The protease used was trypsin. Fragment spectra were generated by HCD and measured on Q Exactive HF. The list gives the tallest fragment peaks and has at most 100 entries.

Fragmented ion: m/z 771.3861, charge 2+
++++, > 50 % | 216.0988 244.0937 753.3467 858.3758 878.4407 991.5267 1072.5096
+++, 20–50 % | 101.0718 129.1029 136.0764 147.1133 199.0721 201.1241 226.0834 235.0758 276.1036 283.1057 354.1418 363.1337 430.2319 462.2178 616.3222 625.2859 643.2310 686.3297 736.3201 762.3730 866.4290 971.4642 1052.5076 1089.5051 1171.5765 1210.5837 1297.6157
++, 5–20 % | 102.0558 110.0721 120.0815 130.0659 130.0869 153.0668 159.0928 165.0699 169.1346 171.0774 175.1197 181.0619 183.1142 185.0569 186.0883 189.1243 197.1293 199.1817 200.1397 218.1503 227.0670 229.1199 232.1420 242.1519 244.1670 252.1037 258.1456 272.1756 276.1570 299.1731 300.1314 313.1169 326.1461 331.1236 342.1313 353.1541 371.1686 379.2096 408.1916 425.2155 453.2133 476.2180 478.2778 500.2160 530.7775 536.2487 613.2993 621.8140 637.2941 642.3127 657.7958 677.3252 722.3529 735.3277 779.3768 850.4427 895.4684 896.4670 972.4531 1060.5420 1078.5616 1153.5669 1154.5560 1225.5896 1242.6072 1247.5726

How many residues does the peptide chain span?
14 residues in total.

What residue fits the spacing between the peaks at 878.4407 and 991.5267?
The two peaks differ by 113.0860; this matches leucine or isoleucine (L/I), residue mass 113.0841.

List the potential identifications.
LQHVEDGVLSM(ox)QVA (firm, 99%)

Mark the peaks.
189.12 y2 | 242.15 b2 | 379.21 b3 | 478.28 b4 | 722.35 b6 | 779.38 b7 | 878.44 b8 | 991.53 b9 | 1078.56 b10 | 1225.59 b11 | 613.30 b11++ | 677.33 b12++ | 299.17 y3-H2O | 642.31 y12-NH3++ | 1060.54 b10-H2O | 530.78 b10-H2O++ | 850.44 a8 | 762.37 parent-H2O++ | 101.07 imm. Q | 102.06 imm. E | 110.07 imm. H

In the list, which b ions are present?
b2, b3, b4, b6, b7, b8, b9, b10, b11 and b12.

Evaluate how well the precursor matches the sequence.
With a calculated m/z of 771.3850, the error comes to +1.4 ppm.

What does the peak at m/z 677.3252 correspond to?
The ion observed at m/z 677.3252 is b12++. It represents the first 12 residues (LQHVEDGVLSMQ), charge 2+.